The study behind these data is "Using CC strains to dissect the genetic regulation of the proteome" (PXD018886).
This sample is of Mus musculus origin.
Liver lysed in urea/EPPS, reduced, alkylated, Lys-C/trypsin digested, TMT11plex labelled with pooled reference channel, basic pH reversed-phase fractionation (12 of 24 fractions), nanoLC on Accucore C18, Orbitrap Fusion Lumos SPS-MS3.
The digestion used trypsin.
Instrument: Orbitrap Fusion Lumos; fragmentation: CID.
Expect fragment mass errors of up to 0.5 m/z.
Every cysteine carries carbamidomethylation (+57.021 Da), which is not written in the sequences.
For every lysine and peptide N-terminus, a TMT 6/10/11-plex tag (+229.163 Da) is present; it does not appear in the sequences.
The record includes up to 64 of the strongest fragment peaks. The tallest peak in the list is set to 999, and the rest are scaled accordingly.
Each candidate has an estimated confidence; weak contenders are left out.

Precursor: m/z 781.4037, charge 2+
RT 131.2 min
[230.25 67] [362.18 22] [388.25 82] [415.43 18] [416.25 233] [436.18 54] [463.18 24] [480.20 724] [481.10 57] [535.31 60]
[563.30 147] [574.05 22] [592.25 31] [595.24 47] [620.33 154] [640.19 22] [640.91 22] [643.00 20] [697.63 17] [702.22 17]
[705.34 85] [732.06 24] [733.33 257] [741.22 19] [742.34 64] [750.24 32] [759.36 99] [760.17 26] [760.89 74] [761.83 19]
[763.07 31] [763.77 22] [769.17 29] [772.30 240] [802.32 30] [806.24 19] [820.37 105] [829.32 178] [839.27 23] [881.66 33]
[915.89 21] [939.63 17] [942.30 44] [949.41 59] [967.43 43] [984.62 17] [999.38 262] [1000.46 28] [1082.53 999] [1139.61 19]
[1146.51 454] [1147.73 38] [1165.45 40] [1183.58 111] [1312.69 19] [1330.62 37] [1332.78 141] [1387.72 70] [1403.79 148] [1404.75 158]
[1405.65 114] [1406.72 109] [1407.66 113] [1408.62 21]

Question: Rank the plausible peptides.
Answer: WFGISFDTFGR, 0.99

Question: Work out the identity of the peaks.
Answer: 1082.53: b7, 480.20: y4, 1146.51: y10, 999.38: y9, 733.33: b4, 772.30: parent-H2O²⁺, 416.25: b1, 829.32: y7, 620.33: b3, 563.30: b2, 1183.58: b8, 820.37: b5, 705.34: a4, 388.25: a1, 1387.72: b10, 742.34: y6, 535.31: a2, 949.41: b6-H2O, 481.10: y4 isotope, 595.24: y5, 967.43: b6, 1330.62: b9, 592.25: a3, 1000.46: y9 isotope, 463.18: y4-NH3, 362.18: y3-NH3, 1312.69: b9-H2O

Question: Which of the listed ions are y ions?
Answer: y4, y5, y6, y7, y9 and y10.